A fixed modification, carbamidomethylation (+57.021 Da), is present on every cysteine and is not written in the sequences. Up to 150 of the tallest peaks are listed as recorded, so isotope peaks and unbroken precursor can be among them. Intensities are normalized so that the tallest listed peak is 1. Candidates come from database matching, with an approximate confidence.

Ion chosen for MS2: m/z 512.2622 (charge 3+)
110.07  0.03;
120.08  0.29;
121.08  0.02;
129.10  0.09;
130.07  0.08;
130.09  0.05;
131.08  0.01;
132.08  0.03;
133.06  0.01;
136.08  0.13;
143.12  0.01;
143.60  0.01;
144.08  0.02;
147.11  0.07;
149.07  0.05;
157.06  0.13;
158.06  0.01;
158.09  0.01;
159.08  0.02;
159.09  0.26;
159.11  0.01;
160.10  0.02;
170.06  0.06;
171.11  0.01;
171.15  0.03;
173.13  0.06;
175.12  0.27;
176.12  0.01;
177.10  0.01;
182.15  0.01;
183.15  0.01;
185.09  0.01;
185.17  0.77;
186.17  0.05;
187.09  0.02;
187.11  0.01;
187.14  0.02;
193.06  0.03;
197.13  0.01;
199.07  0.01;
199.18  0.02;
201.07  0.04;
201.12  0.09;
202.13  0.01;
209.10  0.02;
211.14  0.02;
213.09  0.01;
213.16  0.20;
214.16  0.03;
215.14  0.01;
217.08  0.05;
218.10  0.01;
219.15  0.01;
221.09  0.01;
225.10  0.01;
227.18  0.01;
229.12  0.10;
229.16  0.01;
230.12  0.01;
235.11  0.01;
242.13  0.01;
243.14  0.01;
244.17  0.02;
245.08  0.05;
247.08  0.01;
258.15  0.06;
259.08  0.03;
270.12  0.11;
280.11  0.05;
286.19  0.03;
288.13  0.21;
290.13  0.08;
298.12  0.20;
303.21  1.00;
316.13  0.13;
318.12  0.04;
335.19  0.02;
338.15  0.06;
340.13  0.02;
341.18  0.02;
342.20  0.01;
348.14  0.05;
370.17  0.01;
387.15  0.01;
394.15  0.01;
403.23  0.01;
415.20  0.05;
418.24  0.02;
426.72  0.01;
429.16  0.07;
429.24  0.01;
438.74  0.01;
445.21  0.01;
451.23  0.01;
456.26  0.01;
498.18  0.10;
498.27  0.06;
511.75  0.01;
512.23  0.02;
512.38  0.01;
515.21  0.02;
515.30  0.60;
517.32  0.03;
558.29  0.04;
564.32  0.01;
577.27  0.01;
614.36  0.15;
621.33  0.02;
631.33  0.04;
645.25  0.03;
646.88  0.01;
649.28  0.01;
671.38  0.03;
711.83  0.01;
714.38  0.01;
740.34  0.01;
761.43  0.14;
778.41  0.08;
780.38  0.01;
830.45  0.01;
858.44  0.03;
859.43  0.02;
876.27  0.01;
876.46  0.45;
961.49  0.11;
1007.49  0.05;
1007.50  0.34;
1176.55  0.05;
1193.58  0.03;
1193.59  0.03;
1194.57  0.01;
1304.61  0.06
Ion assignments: y1 +R at 175.12; y2 +K at 303.21; y3 +D at 418.24; y4 +P at 515.30; y4++ at 258.15; y5 +V at 614.36; y6 +F at 761.43; y7 +S[+27.9949] at 876.46; y7++ at 438.74; y8 +M at 1007.50; y9 +W at 1193.58; b2 +IV at 213.16; b3 +E at 342.20; y1-NH3 at 158.09; y2-NH3 at 286.19; y2-NH3++ at 143.60; y4-NH3 at 498.27; y7-H2O at 858.44; y7-NH3 at 859.43; y9-NH3 at 1176.55; y10-H2O at 1304.61; a2 at 185.17; internal PD-CO at 185.09; internal VP at 197.13; internal VE-CO at 201.12; internal PD at 213.09; internal VE at 229.12; internal MS[+27.9949] at 247.08; internal EW-CO at 288.13; internal EW-H2O at 298.12; internal EW at 316.13; internal PDK at 341.18; internal MS[+27.9949]F at 394.15; internal VEW at 415.20; imm F at 120.08; imm W at 159.09; imm F 13C at 121.08; imm W 13C at 160.10; y1 13C at 176.12; a2 13C at 186.17; internal VE-CO 13C at 202.13; b2 13C at 214.16
Sequences that fit:
* IVEWMS[+27.9949]FVPDKR (90%)
Mods: formylation on S6; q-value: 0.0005; Organism: Sordaria macrospora; Measured neutral mass: 1533.765 Da; Residues whose order the peaks leave open: I1-V2

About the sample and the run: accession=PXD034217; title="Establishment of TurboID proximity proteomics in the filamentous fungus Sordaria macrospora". Sample organism: Sordaria macrospora. Conditions of this sample: material: mycelium; medium: Sordaria Westergaard's medium with 50 nM biotin and 40 mg/L arginine; time: 4 days growth; treatment: biotin boost 10 µM, 30 min; extract: biotin affinity purification (Strep-Tactin). The proteins were cleaved with trypsin. The instrument in this experiment was Q Exactive HF. Multiply charged fragments may be listed at their singly charged m/z, since the data were charge-deconvoluted.